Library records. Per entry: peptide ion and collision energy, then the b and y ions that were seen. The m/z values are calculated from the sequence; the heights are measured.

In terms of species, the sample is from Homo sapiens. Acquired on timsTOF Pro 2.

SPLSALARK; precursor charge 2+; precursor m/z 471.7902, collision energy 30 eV
303.21 ... 326 y2
374.25 ... 109 y3
385.21 ... 265 b4
456.25 ... 172 b5
487.34 ... 311 y4
558.37 ... 263 y5
640.37 ... 207 b7
645.40 ... 1000 y6
758.49 ... 419 y7
796.47 ... 144 b8
855.54 ... 245 y8

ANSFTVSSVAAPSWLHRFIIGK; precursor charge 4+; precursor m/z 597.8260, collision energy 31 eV
317.22 ... 530 y3
492.31 ... 416 y8(2+)
521.24 ... 495 b5
577.37 ... 356 y5
628.87 ... 797 y10(2+)
677.39 ... 960 y11(2+)
712.91 ... 1000 y12(2+)
748.43 ... 609 y13(2+)
794.37 ... 292 b8
797.96 ... 480 y14(2+)
841.48 ... 544 y15(2+)
870.53 ... 510 y7
885.00 ... 431 y16(2+)
934.53 ... 634 y17(2+)
983.61 ... 267 y8
985.05 ... 282 y18(2+)
1169.69 ... 460 y9

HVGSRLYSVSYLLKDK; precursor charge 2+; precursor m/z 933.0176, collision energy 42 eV
390.23 ... 1000 y3
813.44 ... 669 b7
965.57 ... 74 y8
1052.60 ... 91 y9
1086.57 ... 579 b10
1362.72 ... 331 b12

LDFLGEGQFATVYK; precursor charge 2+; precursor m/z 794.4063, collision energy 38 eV
310.18 ... 207 y2
376.19 ... 1000 b3
409.24 ... 407 y3
510.29 ... 292 y4
546.29 ... 286 b5
581.33 ... 365 y5
675.33 ... 304 b6
728.40 ... 146 y6
860.41 ... 234 b8
913.48 ... 344 y8
1042.52 ... 164 y9
1078.52 ... 188 b10
1099.54 ... 441 y10
1212.63 ... 213 y11

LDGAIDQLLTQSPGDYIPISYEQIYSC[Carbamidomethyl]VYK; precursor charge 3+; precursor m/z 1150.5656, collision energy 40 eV
569.28 ... 62 y4
585.29 ... 565 b6
656.31 ... 441 y5
713.35 ... 1000 b7
720.33 ... 323 y11(2+)
819.37 ... 360 y6
825.40 ... 578 y13(2+)
826.43 ... 329 b8
932.45 ... 559 y7
939.51 ... 397 b9
1040.56 ... 491 b10
1060.51 ... 335 y8
1098.02 ... 447 y18(2+)
1141.54 ... 348 y19(2+)
1168.62 ... 435 b11
1189.56 ... 68 y9
1205.57 ... 497 y20(2+)
1255.65 ... 428 b12
1256.09 ... 826 y21(2+)
1352.62 ... 261 y10